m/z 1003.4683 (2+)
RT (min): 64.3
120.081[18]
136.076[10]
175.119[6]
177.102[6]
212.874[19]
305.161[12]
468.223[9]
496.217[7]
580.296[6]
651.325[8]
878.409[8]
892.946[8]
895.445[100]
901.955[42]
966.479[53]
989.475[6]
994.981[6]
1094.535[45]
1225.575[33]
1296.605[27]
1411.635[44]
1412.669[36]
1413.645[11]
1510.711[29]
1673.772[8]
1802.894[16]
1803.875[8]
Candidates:
#1 GAGFYVDAMQAPFAQNYR (99%)
Mods: none
Formula: C91H128N24O26S
Mass error: +3.4 ppm
Matched intensity: 70%
Bond coverage: 10 of 17
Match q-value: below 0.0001
Protein: S-formylglutathione hydrolase (BruAb1_0124, Q57FP4)
Residues: 100-117
Protein's organism: Brucella abortus
Labelled peaks: 175.119 -> y(1), 651.325 -> y(5), 895.445 -> y(7), 966.479 -> y(8), 1094.535 -> y(9), 1225.575 -> y(10), 1296.605 -> y(11), 1411.635 -> y(12), 1510.711 -> y(13), 1673.772 -> y(14), 496.217 -> b(5), 878.409 -> y(7)-17, 468.223 -> a(5), 120.081 -> immonium F, 136.076 -> immonium Y

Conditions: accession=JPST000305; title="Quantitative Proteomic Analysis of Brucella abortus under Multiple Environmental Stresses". The sample under study is from Brucella abortus. Recorded for this sample: strain: 104-M; material: cells. Digestion was done with trypsin. Mass spectrometer: Q Exactive.